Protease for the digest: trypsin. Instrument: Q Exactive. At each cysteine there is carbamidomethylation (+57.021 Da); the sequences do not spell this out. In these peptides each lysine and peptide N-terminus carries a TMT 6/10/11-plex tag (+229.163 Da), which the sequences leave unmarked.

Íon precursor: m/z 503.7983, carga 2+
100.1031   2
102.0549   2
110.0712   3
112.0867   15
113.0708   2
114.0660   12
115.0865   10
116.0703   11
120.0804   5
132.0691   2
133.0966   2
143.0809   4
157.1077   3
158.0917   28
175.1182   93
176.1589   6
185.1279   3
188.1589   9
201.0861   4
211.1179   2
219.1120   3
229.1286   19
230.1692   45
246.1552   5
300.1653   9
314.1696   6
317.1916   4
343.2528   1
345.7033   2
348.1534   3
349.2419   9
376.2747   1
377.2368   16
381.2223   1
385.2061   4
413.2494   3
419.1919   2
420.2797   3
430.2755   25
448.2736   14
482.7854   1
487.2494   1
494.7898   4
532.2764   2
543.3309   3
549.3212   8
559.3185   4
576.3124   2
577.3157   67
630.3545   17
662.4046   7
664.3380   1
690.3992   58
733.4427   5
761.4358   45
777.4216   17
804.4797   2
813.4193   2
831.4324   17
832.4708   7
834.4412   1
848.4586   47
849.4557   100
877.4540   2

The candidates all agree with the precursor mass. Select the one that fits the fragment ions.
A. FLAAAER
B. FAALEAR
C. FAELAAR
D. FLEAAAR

FAELAAR, choice C. Looking at matched b and y ions, we get 4 for A, 8 for B, 12 for C and 8 for D.

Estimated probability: 99%
Ion assignments: imm(E) = 102.05; imm(R-NH3) = 112.09; int(AA-CO) = 115.09; imm(F) = 120.08; int(AA) = 143.08; y1-H2O = 157.11; y1-NH3 = 158.09; y1 = 175.12; int(LA) = 185.13; int(AE) = 201.09; y2-NH3 = 229.13; whole tag = 230.17; y2 = 246.16; y3-NH3 = 300.17; int(AEL) = 314.17; y3 = 317.19; a1 = 349.24; b1 = 377.24; int(AELA) = 385.21; y4-NH3 = 413.25; a2 = 420.28; y4 = 430.28; b2 = 448.27; prec-H2O++ = 494.79; a3 = 549.32; y5 = 559.32; b3 = 577.32; y6 = 630.35; a4 = 662.40; b4 = 690.40; a5 = 733.44; b5 = 761.44; a6 = 804.48; b6 = 832.47